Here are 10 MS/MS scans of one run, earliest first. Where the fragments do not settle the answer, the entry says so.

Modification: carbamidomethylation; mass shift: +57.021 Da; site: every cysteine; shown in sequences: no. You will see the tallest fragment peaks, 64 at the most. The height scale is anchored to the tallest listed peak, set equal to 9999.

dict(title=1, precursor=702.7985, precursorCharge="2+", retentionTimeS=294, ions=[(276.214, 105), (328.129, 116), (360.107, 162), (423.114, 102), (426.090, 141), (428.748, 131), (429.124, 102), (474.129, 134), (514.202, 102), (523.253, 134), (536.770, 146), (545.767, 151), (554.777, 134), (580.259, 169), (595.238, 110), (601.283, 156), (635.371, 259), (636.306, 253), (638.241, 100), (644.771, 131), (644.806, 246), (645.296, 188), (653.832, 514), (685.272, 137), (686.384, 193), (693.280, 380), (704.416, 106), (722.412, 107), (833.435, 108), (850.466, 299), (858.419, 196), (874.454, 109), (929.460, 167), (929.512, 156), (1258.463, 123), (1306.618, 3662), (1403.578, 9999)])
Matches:
1. S[Phospho]EEEQSSSSVKK: 0.90
Precursor error: +0.5 ppm
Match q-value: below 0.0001
Fragment annotation: y(6) = 635.371, y(7) = 722.412, y(8) = 850.466, y(10)++ = 554.777, b(3) = 426.090, b(11) = 1258.463, y(8)-NH3 = 833.435, y(10)-H2O++ = 545.767

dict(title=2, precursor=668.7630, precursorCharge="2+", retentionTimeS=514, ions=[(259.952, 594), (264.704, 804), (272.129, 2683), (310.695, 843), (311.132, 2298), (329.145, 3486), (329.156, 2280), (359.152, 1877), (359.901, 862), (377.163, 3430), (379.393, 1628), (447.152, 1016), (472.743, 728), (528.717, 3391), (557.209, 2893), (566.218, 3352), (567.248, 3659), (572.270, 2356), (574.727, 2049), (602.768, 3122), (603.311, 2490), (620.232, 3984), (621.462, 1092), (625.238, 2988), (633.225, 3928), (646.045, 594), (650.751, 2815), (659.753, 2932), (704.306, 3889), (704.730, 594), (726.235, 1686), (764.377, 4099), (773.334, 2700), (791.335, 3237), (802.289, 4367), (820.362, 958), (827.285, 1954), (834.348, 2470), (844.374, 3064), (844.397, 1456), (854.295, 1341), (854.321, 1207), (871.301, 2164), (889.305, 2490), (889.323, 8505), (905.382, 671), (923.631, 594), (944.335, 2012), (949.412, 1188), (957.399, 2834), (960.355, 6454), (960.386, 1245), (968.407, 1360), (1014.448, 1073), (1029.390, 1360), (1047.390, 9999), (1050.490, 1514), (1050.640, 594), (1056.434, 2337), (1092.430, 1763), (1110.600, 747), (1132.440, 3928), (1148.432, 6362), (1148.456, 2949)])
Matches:
1. STTSASTS[Phospho]EEEK: 0.85
2. STTSAST[Phospho]SEEEK: 0.15
Positional isomers that this scan does not fully resolve.
Precursor error: +2.7 ppm
Fragment annotation, assuming the first: y(6) = 802.289, y(7) = 889.323, y(8) = 960.355, y(9) = 1047.390, y(10) = 1148.432, y(10)++ = 574.727, y(11)++ = 625.238, b(4) = 377.163, y(6)-H3PO4 = 704.306, y(7)-H3PO4 = 791.335, y(7)-H2O = 871.301, y(9)-H3PO4 = 949.412, y(9)-H2O = 1029.390, y(10)-NH3++ = 566.218, b(3)-H2O = 272.129, b(4)-H2O = 359.152, b(9)-H3PO4 = 834.348, b(11)-H3PO4 = 1092.430, prec-H2O++ = 659.753

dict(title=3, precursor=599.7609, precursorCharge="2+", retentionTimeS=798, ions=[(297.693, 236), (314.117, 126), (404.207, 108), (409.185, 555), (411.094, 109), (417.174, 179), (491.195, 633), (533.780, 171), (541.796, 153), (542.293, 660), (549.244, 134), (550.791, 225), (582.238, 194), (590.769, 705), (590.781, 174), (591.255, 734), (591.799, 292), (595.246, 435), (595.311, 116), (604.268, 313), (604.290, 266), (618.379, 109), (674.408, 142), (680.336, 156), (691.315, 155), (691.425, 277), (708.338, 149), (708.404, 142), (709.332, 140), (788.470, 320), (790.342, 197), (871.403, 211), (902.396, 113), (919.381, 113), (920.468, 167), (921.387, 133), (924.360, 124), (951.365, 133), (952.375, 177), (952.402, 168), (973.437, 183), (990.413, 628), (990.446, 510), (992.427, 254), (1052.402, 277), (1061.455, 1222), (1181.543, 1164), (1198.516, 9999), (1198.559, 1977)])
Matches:
1. HAAEGEIY[Phospho]TK: 0.99
Precursor error: +0.4 ppm
Fragment annotation: y(3) = 491.195, y(4) = 604.268, y(6) = 790.342, y(7) = 919.381, y(8) = 990.413, y(9) = 1061.455, b(4) = 409.185, b(6) = 595.246, b(7) = 708.338, b(8) = 951.365, b(9) = 1052.402, a(7) = 680.336, prec-NH3++ = 591.255, prec = 1198.516

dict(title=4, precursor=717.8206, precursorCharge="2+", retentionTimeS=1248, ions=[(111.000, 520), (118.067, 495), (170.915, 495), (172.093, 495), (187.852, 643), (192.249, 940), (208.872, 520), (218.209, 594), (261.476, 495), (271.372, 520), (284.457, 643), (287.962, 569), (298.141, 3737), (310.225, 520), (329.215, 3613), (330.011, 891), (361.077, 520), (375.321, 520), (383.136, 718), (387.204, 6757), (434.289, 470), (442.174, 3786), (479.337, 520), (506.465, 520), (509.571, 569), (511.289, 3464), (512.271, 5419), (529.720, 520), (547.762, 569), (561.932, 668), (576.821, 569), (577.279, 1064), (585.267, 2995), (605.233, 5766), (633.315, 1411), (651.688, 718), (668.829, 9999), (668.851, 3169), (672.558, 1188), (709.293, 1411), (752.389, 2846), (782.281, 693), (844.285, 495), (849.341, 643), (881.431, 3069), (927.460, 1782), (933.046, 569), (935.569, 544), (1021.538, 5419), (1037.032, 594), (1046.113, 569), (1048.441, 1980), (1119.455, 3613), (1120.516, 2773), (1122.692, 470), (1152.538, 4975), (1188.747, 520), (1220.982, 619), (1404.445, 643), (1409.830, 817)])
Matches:
1. ALMAAEDKYS[Phospho]QK: 0.80
2. ALMAAEDKY[Phospho]SQK: 0.20
Positional isomers that this scan does not fully resolve.
Fragment annotation, assuming the first: y(3) = 442.174, y(4) = 605.233, y(8) = 1048.441, y(9) = 1119.455, b(4) = 387.204, y(10)-H3PO4 = 1152.538, y(11)-H3PO4++ = 633.315, prec-H3PO4++ = 668.829, prec-NH3++ = 709.293

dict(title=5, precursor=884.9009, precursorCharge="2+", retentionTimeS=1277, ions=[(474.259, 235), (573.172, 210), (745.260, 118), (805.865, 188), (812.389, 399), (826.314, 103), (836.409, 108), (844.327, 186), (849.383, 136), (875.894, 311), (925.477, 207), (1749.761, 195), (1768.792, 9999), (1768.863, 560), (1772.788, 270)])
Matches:
1. ASGNY[Phospho]ATVISHNPETK: 0.90
Precursor error: +2.5 ppm
Fragment annotation: y(4) = 474.259, y(7) = 812.389, y(8) = 925.477, y(14)++ = 805.865, y(15)++ = 849.383, b(5) = 573.172, b(7) = 745.260, b(8) = 844.327, b(8)-H2O = 826.314, prec-H2O++ = 875.894, prec = 1768.792

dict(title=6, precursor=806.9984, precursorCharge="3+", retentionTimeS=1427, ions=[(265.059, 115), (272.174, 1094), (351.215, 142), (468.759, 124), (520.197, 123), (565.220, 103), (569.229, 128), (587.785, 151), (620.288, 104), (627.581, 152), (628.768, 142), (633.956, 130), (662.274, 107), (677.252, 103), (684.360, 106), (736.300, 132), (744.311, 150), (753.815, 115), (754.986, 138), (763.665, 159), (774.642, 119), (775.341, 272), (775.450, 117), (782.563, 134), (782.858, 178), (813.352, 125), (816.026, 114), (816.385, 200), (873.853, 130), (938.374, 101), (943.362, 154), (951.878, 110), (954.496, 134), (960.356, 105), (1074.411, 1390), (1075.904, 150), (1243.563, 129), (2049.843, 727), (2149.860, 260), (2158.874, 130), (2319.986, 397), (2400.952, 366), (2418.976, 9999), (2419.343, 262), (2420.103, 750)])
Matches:
1. MPTQSEEEKLS[Phospho]PS[Phospho]PTTEDPR: 0.45
2. another sequence or form: 0.55
Fragment annotation: y(2) = 272.174, y(12)++ = 744.311, b(18)++ = 1074.411, b(11)-NH3++ = 662.274, b(13)-H3PO4++ = 753.815, b(16)-H2O++ = 943.362, b(18)-H3PO4 = 2049.843, prec = 2418.976

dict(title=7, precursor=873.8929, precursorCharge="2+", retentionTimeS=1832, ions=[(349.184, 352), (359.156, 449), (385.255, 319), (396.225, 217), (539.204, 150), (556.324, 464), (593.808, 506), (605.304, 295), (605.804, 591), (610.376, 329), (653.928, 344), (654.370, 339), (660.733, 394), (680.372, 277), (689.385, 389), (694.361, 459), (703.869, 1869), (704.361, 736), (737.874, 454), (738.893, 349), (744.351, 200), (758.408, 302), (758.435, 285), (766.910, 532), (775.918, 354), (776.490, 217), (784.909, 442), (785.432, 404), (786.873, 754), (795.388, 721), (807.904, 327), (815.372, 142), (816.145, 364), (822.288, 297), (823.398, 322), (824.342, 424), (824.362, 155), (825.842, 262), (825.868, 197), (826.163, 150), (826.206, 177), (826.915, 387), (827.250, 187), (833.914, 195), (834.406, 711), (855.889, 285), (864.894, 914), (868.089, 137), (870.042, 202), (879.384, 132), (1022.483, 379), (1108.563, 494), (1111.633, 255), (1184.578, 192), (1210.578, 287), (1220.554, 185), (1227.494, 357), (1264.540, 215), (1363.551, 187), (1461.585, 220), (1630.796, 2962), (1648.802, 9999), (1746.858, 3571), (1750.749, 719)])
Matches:
1. SSS[Phospho]PVTELASRS[Phospho]PIR: 0.85
2. SSS[Phospho]PVTELAS[Phospho]RSPIR: 0.05
Positional isomers that this scan does not fully resolve.
Precursor error: -2.2 ppm
Fragment annotation, assuming the first: y(3) = 385.255, y(6) = 795.388, y(9) = 1108.563, y(10)++ = 605.304, y(13)++ = 786.873, y(5)-H3PO4 = 610.376, y(10)-H3PO4 = 1111.633, y(10)-H3PO4++ = 556.324, y(12)-H3PO4++ = 654.370, y(12)-H2O++ = 694.361, y(13)-H3PO4++ = 737.874, b(12)-H3PO4 = 1264.540, prec-H2O++ = 864.894

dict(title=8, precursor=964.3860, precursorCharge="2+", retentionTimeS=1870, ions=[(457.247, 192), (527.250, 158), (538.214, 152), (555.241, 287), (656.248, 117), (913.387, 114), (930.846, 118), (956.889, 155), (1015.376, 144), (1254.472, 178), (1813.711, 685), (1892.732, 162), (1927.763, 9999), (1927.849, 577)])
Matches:
1. NPDDITQEEY[Phospho]GEFYK: 0.85
2. NPDDITQEEYGEFY[Phospho]K: 0.05
Positional isomers that this scan does not fully resolve.
Precursor error: +0.7 ppm
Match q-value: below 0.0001
Fragment annotation, assuming the first: y(3) = 457.247, y(7) = 1015.376, y(14) = 1813.711, b(5) = 555.241, b(8) = 913.387, y(9)-H2O = 1254.472, b(5)-NH3 = 538.214, prec = 1927.763

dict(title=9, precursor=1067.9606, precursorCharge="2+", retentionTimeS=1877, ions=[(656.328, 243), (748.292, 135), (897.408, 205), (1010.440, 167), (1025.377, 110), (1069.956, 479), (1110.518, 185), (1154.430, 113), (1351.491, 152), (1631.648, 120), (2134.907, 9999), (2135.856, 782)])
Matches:
1. DKPSVEPVEEY[Phospho]DYEDLK: 0.45
2. DKPSVEPVEEYDY[Phospho]EDLK: 0.45
Positional isomers that this scan does not fully resolve.
Fragment annotation, assuming the first: y(7) = 1025.377, y(8) = 1154.430, y(16)++ = 1010.440, b(6) = 656.328, b(10) = 1110.518, b(13) = 1631.648, prec = 2134.907

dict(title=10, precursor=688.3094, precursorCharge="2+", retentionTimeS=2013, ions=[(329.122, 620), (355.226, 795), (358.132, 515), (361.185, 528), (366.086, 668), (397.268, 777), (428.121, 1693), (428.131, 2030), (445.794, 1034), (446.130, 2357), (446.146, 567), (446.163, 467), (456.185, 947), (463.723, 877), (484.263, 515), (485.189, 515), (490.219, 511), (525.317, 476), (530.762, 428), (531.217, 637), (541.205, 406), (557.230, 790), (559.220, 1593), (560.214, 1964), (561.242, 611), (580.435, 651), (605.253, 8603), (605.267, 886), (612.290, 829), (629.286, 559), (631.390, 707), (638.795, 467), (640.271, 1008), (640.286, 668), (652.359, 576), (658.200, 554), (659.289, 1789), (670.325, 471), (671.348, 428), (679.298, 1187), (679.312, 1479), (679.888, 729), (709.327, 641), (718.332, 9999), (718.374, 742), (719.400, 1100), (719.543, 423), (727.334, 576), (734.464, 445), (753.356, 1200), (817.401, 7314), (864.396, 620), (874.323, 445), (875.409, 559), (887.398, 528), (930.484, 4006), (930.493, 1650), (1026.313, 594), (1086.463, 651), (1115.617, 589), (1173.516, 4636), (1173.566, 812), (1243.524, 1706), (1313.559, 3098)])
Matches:
1. TTY[Phospho]LVLDEADR: 0.99
Precursor error: -1.9 ppm
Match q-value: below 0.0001
Fragment annotation: y(3) = 361.185, y(4) = 490.219, y(5) = 605.253, y(6) = 718.332, y(7) = 817.401, y(8) = 930.493, y(9) = 1173.516, b(3) = 446.130, b(4) = 559.220, b(9) = 1086.463, y(10)-NH3++ = 629.286, b(3)-H2O = 428.121, b(4)-H2O = 541.205, b(5)-H2O = 640.271, b(6)-H2O = 753.356, a(4) = 531.217, prec-H2O++ = 679.312, Y[Phospho]LV internal = 456.185

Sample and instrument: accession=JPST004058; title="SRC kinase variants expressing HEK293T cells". Biological source: Homo sapiens. Conditions of this sample: strain: HEK293T; material: cell lysate; extract: TiO2 phosphopeptide enrichment. Protease for the digest: trypsin.